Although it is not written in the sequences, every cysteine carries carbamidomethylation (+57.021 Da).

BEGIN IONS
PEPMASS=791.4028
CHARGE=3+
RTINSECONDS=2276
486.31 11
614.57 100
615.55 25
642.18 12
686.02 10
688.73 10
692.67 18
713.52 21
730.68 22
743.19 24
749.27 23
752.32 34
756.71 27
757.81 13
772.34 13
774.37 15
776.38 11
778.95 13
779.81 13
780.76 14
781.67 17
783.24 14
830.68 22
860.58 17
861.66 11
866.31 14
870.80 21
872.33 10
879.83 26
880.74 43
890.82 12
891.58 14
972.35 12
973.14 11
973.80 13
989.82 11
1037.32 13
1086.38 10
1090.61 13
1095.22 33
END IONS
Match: ALDEYYDKHFTEFVPLRTK (firm, 99%)
Modifications: none
Elemental formula: C111H162N26O32
Calculated mass: 2371.1848 Da
Cleavages seen: 7 of 18
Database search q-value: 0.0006
Neutral mass: 2371.187 Da
Order not fixed by the main ion series: A1-D3, E4-D7, K8-F10, P15-K19
Ions assigned: 614.57 y5; 615.55 y5 M+1; 642.18 b10^2; 692.67 b11^2; 713.52 y6; 752.32 y12^2; 830.68 b13^2; 860.58 y7; 861.66 y7 M+1; 879.83 b14^2; 989.82 y8; 1037.32 y16^2; 1090.61 y9

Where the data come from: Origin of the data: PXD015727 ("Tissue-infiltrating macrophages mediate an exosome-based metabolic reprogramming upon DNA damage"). Taxonomy: Mus musculus. Sample conditions: run type: fraction series; material: bone marrow-derived macrophage conditioned medium; medium: serum-free medium; time: 24 hours culture; extract: SDS-PAGE gel slices, in-gel trypsin digest. Enzyme: trypsin. Mass spectrometer used: LTQ Orbitrap. Fragments were measured at unit resolution, so match them within 0.5 m/z.